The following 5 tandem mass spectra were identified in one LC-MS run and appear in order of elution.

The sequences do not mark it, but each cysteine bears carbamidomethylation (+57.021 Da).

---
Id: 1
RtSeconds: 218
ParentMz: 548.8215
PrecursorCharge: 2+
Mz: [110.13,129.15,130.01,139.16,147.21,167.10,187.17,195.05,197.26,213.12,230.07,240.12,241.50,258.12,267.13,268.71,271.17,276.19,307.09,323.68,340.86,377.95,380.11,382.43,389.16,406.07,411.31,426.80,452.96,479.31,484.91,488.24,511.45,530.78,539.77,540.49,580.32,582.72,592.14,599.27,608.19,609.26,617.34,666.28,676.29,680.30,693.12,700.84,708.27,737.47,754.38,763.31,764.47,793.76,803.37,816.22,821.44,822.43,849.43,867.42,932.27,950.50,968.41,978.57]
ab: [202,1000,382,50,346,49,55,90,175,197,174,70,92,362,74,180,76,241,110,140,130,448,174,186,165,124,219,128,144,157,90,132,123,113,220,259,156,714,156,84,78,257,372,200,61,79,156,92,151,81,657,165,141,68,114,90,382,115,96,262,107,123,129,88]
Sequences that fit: {"KTLHEVLEK": 0.99}
PTMs: none
Backbone bonds with an ion: 8 of 8
Peaks accounted for: H immonium 110.13 | y1-H2O 129.15 | y1 147.21 | b2-NH3 213.12 | b2 230.07 | y2-H2O 258.12 | y2 276.19 | y6++ 377.95 | y3 389.16 | y8++ 484.91 | y4 488.24 | prec-H2O++ 539.77 | y5-H2O 599.27 | b5 609.26 | y5 617.34 | a6 680.30 | b6 708.27 | y6 754.38 | b7-H2O 803.37 | b7 821.44 | b7 13C 822.43 | y7-H2O 849.43 | y7 867.42 | b8 950.50 | y8 968.41

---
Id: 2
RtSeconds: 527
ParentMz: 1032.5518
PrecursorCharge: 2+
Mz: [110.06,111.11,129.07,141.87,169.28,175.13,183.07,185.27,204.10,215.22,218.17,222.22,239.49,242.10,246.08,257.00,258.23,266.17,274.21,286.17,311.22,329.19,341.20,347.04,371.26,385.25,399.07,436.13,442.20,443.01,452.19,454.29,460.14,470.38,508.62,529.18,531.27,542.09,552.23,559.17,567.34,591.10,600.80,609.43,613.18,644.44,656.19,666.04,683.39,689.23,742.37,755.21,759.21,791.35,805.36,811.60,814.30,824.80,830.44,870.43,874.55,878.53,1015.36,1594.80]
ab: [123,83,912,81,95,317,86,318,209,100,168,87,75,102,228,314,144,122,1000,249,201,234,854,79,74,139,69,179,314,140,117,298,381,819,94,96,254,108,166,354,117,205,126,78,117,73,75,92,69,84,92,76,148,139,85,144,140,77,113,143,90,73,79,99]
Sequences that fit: {"VLKEPVNLEGDDTSLIHGK": 0.90}
PTMs: none
Backbone bonds with an ion: 4 of 18
Peaks accounted for: H immonium 110.06 | y1-H2O 129.07 | a2 185.27 | y2 204.10 | y3 or b3 341.20 | a4 442.20 | b4-H2O 452.19 | y4 454.29 | b4 470.38 | b5 or y5 567.34 | y8 870.43 | y15 1594.80

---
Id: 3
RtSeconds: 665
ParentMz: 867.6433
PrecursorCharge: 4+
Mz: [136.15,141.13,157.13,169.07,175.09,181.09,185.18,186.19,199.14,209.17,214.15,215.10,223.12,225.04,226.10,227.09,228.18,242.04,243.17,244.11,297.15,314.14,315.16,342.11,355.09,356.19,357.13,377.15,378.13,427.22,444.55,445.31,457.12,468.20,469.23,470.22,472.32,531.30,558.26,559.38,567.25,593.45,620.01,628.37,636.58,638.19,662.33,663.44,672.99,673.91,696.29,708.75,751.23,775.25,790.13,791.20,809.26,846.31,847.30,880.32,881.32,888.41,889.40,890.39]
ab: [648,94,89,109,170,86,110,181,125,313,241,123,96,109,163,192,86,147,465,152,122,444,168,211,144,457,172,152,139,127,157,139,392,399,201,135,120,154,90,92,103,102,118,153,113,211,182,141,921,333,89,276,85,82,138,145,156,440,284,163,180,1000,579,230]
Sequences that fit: {"AHFIM[Oxidation]DDPAGNSYLQNVYAPEDDPEMKVER": 0.99}
PTMs: oxidation on M5
Backbone bonds with an ion: 10 of 29
Peaks accounted for: Y immonium 136.15 | y1-H2O 157.13 | y1 175.09 | a2 181.09 | b2 209.17 | b3 356.19 | b8++ 472.32 | y4 531.30 | b11++ 593.45 | y5 662.33 | y11++ 672.99 | b7 846.31 | b7 13C 847.30 | y7 888.41 | y7 13C 889.40

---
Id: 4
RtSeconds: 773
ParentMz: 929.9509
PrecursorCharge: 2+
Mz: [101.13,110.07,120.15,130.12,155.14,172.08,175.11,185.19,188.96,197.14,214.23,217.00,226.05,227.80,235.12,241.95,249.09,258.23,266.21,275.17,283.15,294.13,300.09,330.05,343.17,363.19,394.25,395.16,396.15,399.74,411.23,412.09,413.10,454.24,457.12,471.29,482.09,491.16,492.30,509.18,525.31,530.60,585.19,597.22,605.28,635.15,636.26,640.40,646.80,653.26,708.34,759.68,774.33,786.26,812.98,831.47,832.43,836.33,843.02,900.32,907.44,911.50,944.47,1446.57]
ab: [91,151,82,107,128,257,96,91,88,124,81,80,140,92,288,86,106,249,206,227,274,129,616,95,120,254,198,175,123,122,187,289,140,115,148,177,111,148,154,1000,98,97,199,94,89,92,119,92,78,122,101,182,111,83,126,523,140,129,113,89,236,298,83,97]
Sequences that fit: {"GNQLQEFAAM[Oxidation]LMPHQK": 0.95}
PTMs: oxidation on M10
Backbone bonds with an ion: 8 of 15
Peaks accounted for: H immonium 110.07 | F immonium 120.15 | y1-NH3 130.12 | b2-NH3 155.14 | b2 172.08 | y2 275.17 | b3-NH3 283.15 | b3 300.09 | y3-H2O 394.25 | y3 412.09 | y4-H2O 491.16 | y4 509.18 | y5 640.40 | b6-NH3 653.26 | y7 900.32 | y12 1446.57

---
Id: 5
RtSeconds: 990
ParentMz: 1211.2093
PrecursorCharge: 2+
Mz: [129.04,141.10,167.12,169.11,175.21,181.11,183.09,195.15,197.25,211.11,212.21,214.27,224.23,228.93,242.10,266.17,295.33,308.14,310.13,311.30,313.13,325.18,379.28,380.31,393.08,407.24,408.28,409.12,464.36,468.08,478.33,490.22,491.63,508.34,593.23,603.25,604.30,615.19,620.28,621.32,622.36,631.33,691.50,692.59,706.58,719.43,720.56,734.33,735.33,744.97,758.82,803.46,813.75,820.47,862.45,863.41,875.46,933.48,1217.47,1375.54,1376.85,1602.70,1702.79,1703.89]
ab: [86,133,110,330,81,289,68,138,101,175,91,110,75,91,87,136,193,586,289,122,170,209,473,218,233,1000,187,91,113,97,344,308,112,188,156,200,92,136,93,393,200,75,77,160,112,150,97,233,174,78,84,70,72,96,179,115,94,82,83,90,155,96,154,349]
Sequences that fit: {"KLAPPLVTLLSAEPELQYVALR": 0.99}
PTMs: none
Backbone bonds with an ion: 11 of 21
Peaks accounted for: y1 175.21 | a2 214.27 | b2-H2O 224.23 | b2 242.10 | b3-H2O 295.33 | b3 313.13 | b4-NH3 393.08 | b5-NH3 490.22 | b6-NH3 or y5-H2O 603.25 | b6 620.28 | y5 621.32 | y5 13C 622.36 | a7 691.50 | b7 719.43 | y13++ 744.97 | b8-NH3 803.46 | b8 820.47 | y7 862.45 | y7 13C 863.41 | b9 933.48 | y10 1217.47 | y12 1375.54 | y15 1702.79

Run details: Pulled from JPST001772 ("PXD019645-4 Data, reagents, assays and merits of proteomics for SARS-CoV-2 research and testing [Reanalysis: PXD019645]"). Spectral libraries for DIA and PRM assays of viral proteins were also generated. Proteolysis was carried out with trypsin. For these measurements the instrument was Orbitrap Fusion Lumos. Low-resolution MS/MS; allow 0.5 m/z on fragment masses.